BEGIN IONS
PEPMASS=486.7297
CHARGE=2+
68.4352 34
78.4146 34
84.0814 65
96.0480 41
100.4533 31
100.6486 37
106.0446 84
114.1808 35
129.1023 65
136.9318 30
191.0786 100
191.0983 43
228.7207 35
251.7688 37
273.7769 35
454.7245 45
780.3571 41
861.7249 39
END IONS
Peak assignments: K-NH3 immonium at 84.0814; y1-H2O at 129.1023; y7-CH4SO at 780.3571
Call: KSM(ox)QSTM(ox)K
ID confidence: low, 60%
Precursor neutral mass: 971.445 Da

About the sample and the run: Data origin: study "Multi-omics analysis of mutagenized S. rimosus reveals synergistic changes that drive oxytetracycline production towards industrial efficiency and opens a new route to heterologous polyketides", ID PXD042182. Species: Streptomyces rimosus subsp. rimosus. The sample: material: cells. Enzymatic digestion was performed using trypsin. Analysis was carried out on Q Exactive HF. Charge deconvolution was applied to those fragments whose charge was readable.